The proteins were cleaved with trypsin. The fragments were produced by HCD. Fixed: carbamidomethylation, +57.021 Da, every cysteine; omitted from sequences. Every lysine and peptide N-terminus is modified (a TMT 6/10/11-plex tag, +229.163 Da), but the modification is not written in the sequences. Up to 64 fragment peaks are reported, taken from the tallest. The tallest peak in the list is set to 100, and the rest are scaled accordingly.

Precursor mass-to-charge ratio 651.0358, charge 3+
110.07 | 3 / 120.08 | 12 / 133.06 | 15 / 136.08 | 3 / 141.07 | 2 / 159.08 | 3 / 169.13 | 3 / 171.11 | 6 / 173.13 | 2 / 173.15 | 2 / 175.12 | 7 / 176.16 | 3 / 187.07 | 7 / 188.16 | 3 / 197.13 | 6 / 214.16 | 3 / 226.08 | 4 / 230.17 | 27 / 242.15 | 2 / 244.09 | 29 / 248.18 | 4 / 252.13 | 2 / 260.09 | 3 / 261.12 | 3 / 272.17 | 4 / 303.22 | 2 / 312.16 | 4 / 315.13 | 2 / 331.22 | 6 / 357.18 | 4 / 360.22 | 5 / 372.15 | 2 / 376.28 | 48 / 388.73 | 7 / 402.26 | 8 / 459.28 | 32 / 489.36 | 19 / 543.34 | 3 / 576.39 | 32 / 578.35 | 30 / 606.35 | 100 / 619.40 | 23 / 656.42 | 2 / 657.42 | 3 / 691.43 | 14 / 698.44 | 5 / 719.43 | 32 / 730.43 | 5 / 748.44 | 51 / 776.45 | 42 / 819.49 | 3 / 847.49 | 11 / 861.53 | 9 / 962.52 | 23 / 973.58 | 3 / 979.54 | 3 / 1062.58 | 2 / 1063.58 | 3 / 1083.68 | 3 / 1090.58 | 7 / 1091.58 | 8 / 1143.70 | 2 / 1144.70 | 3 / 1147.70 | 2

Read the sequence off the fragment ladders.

The precursor appears at m/z 651.0358 with charge 3+; its neutral mass is 1950.086 Da.

y-ion series, C-terminus onward, starting at 19.018 (water plus a proton):
y1 376.28: +357.26 = K(+229.16)
y2 489.36: +113.08 = L/I
y3 576.39: +87.03 = S
y4 691.43: +115.04 = D
y5 748.44: +57.01 = G
y6 861.53: +113.09 = L/I
The whole peptide (MH+) lies 1089.56 above the last y ion, matching a stretch of undetermined residues

b series, read from the N-terminus, starting from a proton (1.007):
b1 331.22: +330.21 = T with the terminal +229.16
b2 402.26: +71.04 = A
b3 459.28: +57.02 = G
b4 606.35: +147.07 = F
b5 719.43: +113.08 = L/I
b6 776.45: +57.02 = G
b7 847.49: +71.04 = A
b8 962.52: +115.03 = D
b9 1090.58: +128.06 = Q

Calculated mass 1950.083 Da; matched peptide TAGFIGADQLGDSLK. Caveat: nothing in these steps tells L from I.

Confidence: almost certain, 99%
Marked peaks: 120.08 (immonium F) | 159.08 (int. AD-CO) | 171.11 (int. IG) | 187.07 (int. AD) | 214.16 (int. QL-CO) | 230.17 (tag ion) | 242.15 (int. QL) | 244.09 (int. DQ) | 260.09 (int. GDS) | 303.22 (a1) | 315.13 (int. ADQ) | 331.22 (b1) | 357.18 (int. DQL) | 372.15 (int. GADQ) | 376.28 (y1) | 402.26 (b2) | 459.28 (b3) | 489.36 (y2) | 576.39 (y3) | 578.35 (a4) | 606.35 (b4) | 691.43 (y4) | 719.43 (b5) | 730.43 (y5-H2O) | 748.44 (y5) | 776.45 (b6) | 819.49 (a7) | 847.49 (b7) | 861.53 (y6) | 962.52 (b8) | 1062.58 (a9) | 1063.58 (a9 M+1) | 1090.58 (b9) | 1091.58 (b9 M+1)